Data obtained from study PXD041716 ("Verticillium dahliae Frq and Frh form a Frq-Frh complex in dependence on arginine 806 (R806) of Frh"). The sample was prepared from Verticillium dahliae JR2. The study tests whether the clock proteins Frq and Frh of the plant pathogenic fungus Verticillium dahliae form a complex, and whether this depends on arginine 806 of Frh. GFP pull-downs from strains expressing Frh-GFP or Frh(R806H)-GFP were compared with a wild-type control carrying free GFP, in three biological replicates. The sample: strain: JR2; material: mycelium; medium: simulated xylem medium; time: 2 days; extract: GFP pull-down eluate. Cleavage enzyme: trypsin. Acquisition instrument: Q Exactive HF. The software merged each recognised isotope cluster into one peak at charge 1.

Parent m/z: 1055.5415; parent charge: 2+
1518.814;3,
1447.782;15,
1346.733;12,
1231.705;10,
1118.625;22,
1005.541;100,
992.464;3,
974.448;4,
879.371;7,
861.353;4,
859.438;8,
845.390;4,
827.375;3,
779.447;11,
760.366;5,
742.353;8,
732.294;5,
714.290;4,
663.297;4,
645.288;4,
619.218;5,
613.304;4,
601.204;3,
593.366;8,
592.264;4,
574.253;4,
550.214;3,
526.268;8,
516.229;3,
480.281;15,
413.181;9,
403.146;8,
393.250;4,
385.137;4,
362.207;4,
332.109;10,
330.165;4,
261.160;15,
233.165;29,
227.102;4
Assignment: FITDDATDLIPEWLSFVK, very high, 99%
Modifications: none; Elemental formula: C100H148N20O30; Error: +0.7 ppm; Matched intensity: 86%; Bond coverage: 12 of 17; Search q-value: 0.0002; Termini: one end was not made by the enzyme
Fragment ions:
1518.814;3 = y13+,
1447.782;15 = y12+,
1346.733;12 = y11+,
1231.705;10 = y10+,
1118.625;22 = y9+,
1005.541;100 = y8+,
992.464;3 = b9+,
974.448;4 = b9-H2O+,
879.371;7 = b8+,
861.353;4 = b8-H2O+,
859.438;8 = ?,
845.390;4 = ?,
827.375;3 = ?,
779.447;11 = y6+,
760.366;5 = internal-PEWLSF,
742.353;8 = ?,
732.294;5 = ?,
714.290;4 = ?,
663.297;4 = b6+,
645.288;4 = b6-H2O+,
619.218;5 = ?,
613.304;4 = ?,
601.204;3 = ?,
593.366;8 = y5+,
592.264;4 = b5+,
574.253;4 = b5-H2O+,
550.214;3 = ?,
526.268;8 = internal-IPEW,
516.229;3 = ?,
480.281;15 = y4+,
413.181;9 = internal-PEW,
403.146;8 = internal-TDDA,
393.250;4 = y3+,
385.137;4 = ?,
362.207;4 = b3+,
332.109;10 = internal-TDD,
330.165;4 = internal-ITD,
261.160;15 = b2+,
233.165;29 = a2+,
227.102;4 = internal-PE